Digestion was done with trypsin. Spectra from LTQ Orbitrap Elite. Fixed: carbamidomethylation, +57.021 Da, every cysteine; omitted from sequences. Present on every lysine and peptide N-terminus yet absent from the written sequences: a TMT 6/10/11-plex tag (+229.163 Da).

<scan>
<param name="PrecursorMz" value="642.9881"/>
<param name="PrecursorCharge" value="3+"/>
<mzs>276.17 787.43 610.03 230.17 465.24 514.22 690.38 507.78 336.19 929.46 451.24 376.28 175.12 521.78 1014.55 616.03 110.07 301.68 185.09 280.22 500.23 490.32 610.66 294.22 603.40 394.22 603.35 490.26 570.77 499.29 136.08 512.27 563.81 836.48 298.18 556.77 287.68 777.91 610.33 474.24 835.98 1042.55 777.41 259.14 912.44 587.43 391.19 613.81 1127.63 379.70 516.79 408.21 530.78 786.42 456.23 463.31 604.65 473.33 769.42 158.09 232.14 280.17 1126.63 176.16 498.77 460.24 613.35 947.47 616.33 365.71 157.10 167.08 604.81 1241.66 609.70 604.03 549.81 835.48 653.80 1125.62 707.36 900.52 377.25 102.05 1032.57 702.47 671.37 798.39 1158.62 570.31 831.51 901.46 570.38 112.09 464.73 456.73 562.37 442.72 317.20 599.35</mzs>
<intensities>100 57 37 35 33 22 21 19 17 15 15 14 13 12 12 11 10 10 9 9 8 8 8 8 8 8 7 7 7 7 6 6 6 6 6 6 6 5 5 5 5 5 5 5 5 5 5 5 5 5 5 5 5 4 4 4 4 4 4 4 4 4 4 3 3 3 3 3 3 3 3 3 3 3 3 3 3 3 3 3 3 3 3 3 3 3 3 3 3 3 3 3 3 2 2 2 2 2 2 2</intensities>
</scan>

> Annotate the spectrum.
175.12 y1+, 276.17 y2+, 391.19 y3+, 490.26 y4+, 603.35 y5+, 690.38 y6+, 787.43 y7+, 394.22 y7++, 1014.55 y9+, 507.78 y9++, 1158.62 y11+, 301.68 b3++, 514.22 b7++, 570.77 b8++, 158.09 y1-NH3+, 259.14 y2-NH3+, 769.42 y7-H2O+, 498.77 y9-H2O++, 671.37 b4-H3PO4+, 336.19 b4-H3PO4++, 379.70 b5-H3PO4++, 408.21 b6-H3PO4++, 929.46 b7-H3PO4+, 465.24 b7-H3PO4++, 1042.55 b8-H3PO4+, 521.78 b8-H3PO4++, 570.31 b9-H3PO4++, 653.80 b10-H2O++, 777.41 b13-H3PO4++, 610.33 prec-H3PO4+++, 157.10 PS-CO internal, 167.08 PS-H2O internal, 185.09 PS internal, 280.17 LPS-H2O internal, 298.18 LPS internal, 512.27 PSIVD internal, 102.05 E immonium, 112.09 R-NH3 immonium, 230.17 whole tag, 610.66 prec-H3PO4+++ M+1, 777.91 b13-H3PO4++ M+1

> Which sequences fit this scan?
RSES(ph)SGNLPSIVDTR
Probability: 95%

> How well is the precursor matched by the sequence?
A theoretical m/z of 642.9876 puts the error at +0.7 ppm.

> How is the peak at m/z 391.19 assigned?
The ion y3+ gives the peak at m/z 391.19; it corresponds to the last 3 residues (DTR), charge 1+.

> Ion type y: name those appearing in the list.
y1, y2, y3, y4, y5, y6, y7, y9 and y11.

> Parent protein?
A-kinase anchor protein 1, mitochondrial (Akap1, O88884), residues 100 to 114.